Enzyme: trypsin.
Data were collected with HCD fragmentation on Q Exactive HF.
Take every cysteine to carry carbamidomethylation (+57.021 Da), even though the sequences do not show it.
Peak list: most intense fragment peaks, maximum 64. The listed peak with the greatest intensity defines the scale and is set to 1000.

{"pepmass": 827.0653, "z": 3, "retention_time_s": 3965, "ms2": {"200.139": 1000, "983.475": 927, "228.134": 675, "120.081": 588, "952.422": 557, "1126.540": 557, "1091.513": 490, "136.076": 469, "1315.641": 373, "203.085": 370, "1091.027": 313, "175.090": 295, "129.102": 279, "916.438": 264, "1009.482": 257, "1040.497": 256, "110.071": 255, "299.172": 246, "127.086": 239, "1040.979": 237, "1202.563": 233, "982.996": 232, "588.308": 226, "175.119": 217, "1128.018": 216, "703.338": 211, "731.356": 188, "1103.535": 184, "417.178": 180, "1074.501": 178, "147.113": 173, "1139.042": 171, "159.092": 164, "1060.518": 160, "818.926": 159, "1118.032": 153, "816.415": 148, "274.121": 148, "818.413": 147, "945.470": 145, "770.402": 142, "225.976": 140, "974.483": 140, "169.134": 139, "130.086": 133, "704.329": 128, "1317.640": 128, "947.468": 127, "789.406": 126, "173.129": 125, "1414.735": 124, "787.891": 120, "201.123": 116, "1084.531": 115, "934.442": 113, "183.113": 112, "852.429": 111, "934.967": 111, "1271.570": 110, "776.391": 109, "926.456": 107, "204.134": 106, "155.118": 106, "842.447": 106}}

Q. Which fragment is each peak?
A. immonium H (110.071), immonium F (120.081), y1-H2O (129.102), y1-NH3 (130.086), y1 (147.113), immonium W (159.092), a2 (175.090), b2 (203.085), y2 (204.134), b3 (274.121), TWE internal (417.178), y14++ (731.356), y15++ (787.891), y8 (789.406), y17++ (916.438), y9 (926.456), y18++ (1009.482), y20++ (1103.535), y21++ (1139.042), y11 (1202.563)

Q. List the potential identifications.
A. AMASTWEQLATSFEHSDGVNIGK (0.90)

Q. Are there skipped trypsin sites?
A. No missed sites.

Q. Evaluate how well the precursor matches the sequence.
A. The error is +10.3 ppm, given a calculated m/z of 827.0568.

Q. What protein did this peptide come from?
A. Thioredoxin domain-containing protein 5 (SMAX5B_001991, A0A2U9CW52), residues 235 to 257 (other genes whose proteins hold it: 1).

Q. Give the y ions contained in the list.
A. y1, y2, y8, y9, y11, y14, y15, y17, y18, y20 and y21.